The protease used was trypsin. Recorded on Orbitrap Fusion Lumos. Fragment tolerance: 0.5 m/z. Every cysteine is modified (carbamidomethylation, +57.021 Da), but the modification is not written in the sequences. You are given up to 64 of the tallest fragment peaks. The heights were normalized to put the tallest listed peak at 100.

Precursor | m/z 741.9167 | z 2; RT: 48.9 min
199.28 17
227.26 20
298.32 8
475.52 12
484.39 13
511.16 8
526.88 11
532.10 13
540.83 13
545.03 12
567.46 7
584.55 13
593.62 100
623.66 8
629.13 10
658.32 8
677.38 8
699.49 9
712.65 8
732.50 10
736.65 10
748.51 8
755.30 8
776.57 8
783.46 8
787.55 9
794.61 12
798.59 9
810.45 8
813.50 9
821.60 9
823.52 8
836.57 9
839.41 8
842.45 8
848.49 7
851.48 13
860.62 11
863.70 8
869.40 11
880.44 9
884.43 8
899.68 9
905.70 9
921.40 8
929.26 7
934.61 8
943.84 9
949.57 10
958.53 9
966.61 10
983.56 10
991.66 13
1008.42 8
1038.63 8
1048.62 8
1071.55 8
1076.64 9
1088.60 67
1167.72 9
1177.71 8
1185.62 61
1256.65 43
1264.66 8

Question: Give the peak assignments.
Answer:
y9 934.61
y10 991.66
y11 1088.60
y11^2+ 545.03
y12 1185.62
y12^2+ 593.62
y13 1256.65
y13^2+ 629.13
b2 227.26
b3 298.32
b11 1076.64
b12 1177.71
b13 1264.66
y11-17 1071.55
a2 199.28
a11 1048.62

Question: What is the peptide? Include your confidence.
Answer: IIAPPGGRSNITSLS - very strong, 99%

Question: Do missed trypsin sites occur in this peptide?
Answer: After R8; 1 in total.

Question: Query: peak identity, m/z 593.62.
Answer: The peak at m/z 593.62 comes from y12^2+, that is, the last 12 residues (PPGGRSNITSLS), charge 2+.

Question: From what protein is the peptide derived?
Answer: Dihydropyrimidinase-related protein 4 isoform X1 (DPYSL4, A0ABM5G1G1), residues 675 to 689.

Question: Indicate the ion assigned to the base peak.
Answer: Ion y12^2+ is the peak at m/z 593.62: the last 12 residues (PPGGRSNITSLS), charge 2+.